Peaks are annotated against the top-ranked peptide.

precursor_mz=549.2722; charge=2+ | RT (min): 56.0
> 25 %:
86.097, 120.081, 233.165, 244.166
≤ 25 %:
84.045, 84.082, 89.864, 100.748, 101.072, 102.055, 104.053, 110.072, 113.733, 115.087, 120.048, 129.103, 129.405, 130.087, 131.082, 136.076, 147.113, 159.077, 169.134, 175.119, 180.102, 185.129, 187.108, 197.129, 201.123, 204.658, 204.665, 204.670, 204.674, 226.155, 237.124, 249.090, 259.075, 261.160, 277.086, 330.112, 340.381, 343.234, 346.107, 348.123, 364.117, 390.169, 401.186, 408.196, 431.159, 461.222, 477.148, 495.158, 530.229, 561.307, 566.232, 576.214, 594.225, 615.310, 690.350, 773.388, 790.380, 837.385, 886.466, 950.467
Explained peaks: 120.081 is F immonium | 244.166 is y2 | 86.097 is L/I immonium | 233.165 is a2 | 129.103 is y1-H2O | 147.113 is y1 | 84.082 is K-NH3 immonium | 837.385 is y7 | 773.388 is y7-CH4SO | 226.155 is y2-H2O | 261.160 is b2 | 277.086 is int(M[Oxidation]E) | 690.350 is y6 | 343.234 is y3 | 495.158 is int(M[Oxidation]ESM) | 346.107 is int(M[Oxidation]ES-H2O) | 130.087 is y1-NH3 | 561.307 is y5 | 364.117 is int(M[Oxidation]ES) | 102.055 is E immonium | 169.134 is int(VP-CO) | 84.045 is E-H2O immonium | 348.123 is int(ESM) | 390.169 is int(LM[Oxidation]E) | 104.053 is M immonium | 197.129 is int(VP) | 330.112 is int(ESM-H2O) | 249.090 is int(M[Oxidation]E-CO) | 408.196 is b3 | 790.380 is b7-CH4SO | 886.466 is y8-CH4SO | 259.075 is int(M[Oxidation]E-H2O) | 950.467 is y8
Suggested sequence: FLM[Oxidation]ESMVPK (99%)
Modified residues: oxidation on M3
Monoisotopic mass: 1096.5297 Da
Cleavages seen: 7 of 8
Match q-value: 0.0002
Observed mass: 1096.530 Da
Residues the ladder does not order: S5-M6

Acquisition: Protein digestion was performed with trypsin. Acquisition instrument: Q Exactive.